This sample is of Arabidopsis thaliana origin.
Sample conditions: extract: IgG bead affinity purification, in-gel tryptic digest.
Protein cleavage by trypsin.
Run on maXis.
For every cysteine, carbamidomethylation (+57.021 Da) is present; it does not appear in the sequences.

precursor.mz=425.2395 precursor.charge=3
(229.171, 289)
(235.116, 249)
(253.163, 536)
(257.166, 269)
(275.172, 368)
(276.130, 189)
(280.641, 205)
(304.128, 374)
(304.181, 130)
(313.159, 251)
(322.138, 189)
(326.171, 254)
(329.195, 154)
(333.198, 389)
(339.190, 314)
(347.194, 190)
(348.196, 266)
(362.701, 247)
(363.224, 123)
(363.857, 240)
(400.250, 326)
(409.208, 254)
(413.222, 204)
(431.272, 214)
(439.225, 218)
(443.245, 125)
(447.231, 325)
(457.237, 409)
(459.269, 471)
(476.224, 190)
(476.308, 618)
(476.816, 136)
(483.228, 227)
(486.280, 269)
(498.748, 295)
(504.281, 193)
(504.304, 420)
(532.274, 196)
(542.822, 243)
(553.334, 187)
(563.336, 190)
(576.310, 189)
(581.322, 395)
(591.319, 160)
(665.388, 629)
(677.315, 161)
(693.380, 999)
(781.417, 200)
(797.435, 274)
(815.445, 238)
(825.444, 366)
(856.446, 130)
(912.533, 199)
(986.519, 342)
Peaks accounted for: a2 = 275.17 | internal YGT-H2O = 304.13 | internal YGT = 322.14 | b5²⁺ = 347.19 | y4-H2O = 400.25 | a3 = 431.27 | b7²⁺ = 457.24 | b3 = 459.27 | y8²⁺ = 486.28 | b8-H2O²⁺ = 498.75 | internal LRPH = 504.30 | y9²⁺ = 542.82 | y5 = 581.32 | a5 = 665.39 | b5 = 693.38 | y7-H2O = 797.44 | y7 = 815.45 | b6 = 856.45
ID: [Acetyl]-FLRPHYGTLK 85%
Mods: acetylation on the N-terminus; Elemental formula: C61H92N16O14; Calculated mass: 1272.6979 Da; Matched intensity: 42%; Bonds covered: 6 of 9; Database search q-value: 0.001; Protein match: 26S proteasome non-ATPase regulatory subunit 2 homolog A (RPN1A, Q9SIV2); Position in protein: 92-101; Organism: Arabidopsis thaliana